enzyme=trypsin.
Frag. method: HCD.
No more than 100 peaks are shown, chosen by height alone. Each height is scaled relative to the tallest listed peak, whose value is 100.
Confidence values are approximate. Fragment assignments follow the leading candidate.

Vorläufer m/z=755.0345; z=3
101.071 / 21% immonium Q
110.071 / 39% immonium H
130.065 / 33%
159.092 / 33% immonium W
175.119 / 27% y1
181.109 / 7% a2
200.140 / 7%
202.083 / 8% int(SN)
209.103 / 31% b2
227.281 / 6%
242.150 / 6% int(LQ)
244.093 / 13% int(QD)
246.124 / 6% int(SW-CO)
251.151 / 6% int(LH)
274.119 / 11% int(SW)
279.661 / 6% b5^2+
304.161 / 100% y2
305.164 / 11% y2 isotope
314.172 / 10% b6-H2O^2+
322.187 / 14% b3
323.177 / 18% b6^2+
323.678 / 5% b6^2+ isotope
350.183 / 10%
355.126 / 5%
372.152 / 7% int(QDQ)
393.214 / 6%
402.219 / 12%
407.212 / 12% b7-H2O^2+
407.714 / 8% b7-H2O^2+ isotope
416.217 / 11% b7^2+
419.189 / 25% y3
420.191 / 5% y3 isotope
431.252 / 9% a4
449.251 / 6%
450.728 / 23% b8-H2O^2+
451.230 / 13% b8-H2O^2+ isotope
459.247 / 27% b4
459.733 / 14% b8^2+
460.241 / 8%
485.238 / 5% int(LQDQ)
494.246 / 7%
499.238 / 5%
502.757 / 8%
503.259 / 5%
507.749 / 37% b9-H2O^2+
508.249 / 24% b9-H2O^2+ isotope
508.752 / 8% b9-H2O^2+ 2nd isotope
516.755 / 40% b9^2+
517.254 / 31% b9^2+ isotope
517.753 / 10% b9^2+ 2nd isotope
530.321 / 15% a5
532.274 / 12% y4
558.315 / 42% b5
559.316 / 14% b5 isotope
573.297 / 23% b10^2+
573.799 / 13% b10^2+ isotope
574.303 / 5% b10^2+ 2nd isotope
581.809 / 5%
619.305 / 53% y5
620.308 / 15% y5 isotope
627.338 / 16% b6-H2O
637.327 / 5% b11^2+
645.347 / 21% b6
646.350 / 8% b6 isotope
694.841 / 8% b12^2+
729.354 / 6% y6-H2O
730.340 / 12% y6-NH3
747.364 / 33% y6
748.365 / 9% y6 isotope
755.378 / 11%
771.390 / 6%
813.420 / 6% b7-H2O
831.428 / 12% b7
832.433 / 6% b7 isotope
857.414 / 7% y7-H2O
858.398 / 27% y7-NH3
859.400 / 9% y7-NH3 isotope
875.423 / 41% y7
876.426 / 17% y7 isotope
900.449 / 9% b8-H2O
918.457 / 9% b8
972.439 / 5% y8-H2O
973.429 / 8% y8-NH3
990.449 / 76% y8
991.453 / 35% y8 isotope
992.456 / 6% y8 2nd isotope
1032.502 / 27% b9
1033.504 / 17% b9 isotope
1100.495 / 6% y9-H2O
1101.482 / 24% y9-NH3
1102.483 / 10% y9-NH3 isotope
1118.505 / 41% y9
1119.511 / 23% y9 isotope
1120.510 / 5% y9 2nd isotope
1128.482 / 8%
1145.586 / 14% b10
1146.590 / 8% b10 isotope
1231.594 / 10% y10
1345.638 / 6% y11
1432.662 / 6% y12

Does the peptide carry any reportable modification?
None.

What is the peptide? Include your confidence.
HALHVSWSNLQDQQSIDER
Probability: 99%
Competing matches: none in contention

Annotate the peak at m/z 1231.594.
It is y10 at m/z 1231.594: the last 10 residues (LQDQQSIDER), charge 1+.

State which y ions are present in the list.
y1, y2, y3, y4, y5, y6, y7, y8, y9, y10, y11 and y12.

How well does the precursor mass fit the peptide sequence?
The deviation from the calculated m/z of 755.0332 is +1.7 ppm.

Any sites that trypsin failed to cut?
There are none.